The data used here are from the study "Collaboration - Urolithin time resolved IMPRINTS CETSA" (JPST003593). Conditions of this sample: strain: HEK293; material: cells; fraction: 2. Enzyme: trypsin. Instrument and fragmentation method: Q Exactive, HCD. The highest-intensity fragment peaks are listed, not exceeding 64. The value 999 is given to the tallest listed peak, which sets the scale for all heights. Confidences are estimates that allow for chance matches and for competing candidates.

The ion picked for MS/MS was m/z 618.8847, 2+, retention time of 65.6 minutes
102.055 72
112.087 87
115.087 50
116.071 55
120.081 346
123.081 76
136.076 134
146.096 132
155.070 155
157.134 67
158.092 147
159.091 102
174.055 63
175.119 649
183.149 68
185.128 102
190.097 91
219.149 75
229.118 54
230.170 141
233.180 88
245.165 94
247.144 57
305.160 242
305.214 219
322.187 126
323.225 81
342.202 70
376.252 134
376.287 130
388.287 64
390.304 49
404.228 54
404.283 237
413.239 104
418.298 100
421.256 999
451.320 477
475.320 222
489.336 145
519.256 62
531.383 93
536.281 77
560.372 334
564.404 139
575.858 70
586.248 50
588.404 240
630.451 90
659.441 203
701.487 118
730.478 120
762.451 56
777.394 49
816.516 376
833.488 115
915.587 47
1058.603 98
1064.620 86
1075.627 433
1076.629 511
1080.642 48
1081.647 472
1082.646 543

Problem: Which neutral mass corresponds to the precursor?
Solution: 1235.755 Da [(m/z − 1.00728) × 2].

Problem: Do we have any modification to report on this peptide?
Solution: Affirmative: a TMTpro tag on the N-terminus.

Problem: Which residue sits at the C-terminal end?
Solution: Arginine, written R.

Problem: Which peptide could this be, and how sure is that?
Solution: (tmtpro)-VALLDVFR (confident)

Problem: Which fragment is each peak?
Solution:
112.09,R-NH3 immonium
120.08,F immonium
158.09,y1-NH3
175.12,y1
305.16,y2-NH3
305.21,whole tag
322.19,y2
342.20,internal-LLD
376.29,a1
404.23,y3-NH3
404.28,b1
413.24,internal-ALLD
421.26,y3
475.32,b2
519.26,y4-NH3
536.28,y4
588.40,b3
701.49,b4
762.45,y6
816.52,b5
833.49,y7
915.59,b6

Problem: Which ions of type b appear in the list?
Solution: b1, b2, b3, b4, b5 and b6.

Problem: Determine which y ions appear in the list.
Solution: y1, y2, y3, y4, y6 and y7.